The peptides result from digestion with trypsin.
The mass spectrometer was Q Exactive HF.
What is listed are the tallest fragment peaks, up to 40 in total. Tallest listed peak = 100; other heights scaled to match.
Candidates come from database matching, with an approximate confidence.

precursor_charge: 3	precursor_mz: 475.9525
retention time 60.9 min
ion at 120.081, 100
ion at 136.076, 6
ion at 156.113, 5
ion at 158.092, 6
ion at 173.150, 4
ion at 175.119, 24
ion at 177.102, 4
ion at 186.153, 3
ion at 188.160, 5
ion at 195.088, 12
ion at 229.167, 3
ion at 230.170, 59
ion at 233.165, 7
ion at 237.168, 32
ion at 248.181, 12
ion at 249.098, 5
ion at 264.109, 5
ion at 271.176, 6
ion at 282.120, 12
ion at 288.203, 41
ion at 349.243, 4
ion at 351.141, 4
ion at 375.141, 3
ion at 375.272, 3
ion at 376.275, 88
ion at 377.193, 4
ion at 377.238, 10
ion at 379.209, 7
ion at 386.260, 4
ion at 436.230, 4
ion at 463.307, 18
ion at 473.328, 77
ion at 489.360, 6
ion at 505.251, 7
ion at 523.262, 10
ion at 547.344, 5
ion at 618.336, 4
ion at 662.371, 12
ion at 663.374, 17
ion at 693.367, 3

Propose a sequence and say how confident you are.
LQHGSILGFPK(+229.16), 99%

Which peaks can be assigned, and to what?
120.081 is imm(F), 376.275 is y1, 473.328 is y2, 230.170 is tag ion, 237.168 is y2++, 195.088 is int. HG, 282.120 is int. HGS, 523.262 is b5, 505.251 is b5-H2O, 379.209 is b3, 264.109 is int. HGS-H2O, 618.336 is b6-H2O, 436.230 is b4

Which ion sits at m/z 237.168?
The ion at m/z 237.168 is y2++, corresponding to the last 2 residues (PK), charge 2+.

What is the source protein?
Glutamate dehydrogenase 1, mitochondrial (Glud1, P26443), residues 353 to 363.